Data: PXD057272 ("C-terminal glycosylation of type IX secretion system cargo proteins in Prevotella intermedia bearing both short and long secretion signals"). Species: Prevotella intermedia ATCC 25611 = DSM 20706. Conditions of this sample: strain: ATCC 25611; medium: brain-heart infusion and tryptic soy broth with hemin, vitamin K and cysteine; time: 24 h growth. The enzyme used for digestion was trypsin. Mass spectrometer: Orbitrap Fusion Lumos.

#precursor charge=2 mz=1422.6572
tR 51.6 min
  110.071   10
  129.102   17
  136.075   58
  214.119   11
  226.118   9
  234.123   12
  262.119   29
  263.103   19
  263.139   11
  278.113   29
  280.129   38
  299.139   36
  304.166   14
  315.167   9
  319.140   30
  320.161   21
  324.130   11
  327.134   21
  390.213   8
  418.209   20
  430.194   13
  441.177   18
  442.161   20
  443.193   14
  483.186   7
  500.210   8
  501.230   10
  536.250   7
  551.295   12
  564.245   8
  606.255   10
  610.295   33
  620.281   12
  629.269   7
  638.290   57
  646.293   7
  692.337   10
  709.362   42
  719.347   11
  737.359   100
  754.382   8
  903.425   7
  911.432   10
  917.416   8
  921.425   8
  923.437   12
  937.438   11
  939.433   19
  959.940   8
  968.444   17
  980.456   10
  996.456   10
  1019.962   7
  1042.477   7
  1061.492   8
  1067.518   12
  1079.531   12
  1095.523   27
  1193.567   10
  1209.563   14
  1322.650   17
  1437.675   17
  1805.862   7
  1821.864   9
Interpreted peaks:
y2 +NF	280.13
y3 +Y	443.19
y4 +Y	606.26
b3 +ADK	315.17
b4 +D	430.19
b5 +A	501.23
b6 +H	638.29
b7 +V	737.36
b8 +W[Oxidation]	939.43
b9 +G	996.46
b10 +V	1095.52
b11 +N	1209.56
b12 +L	1322.65
b13 +D	1437.68
b13^2	719.35
b17	1821.86
b17^2	911.43
b18^2 +N	968.44
y2-18	262.12
y2-17	263.10
b6-18	620.28
b8-18	921.43
b18-17^2	959.94
b20-18^2	1061.49
a6	610.30
a7	709.36
int. VN	214.12
int. VY	263.14
int. YN	278.11
int. YY-28	299.14
int. FGV	304.17
int. NFG	319.14
int. GVY	320.16
int. DAH	324.13
int. YY	327.13
int. VNFG	418.21
int. YYN	441.18
imm(H)	110.07
imm(Y)	136.08
Hits: {"ADKDAHVW[Oxidation]GVNLDGNNVNFGVYYNF": 0.75}
Precursor neutral mass: 2843.300 Da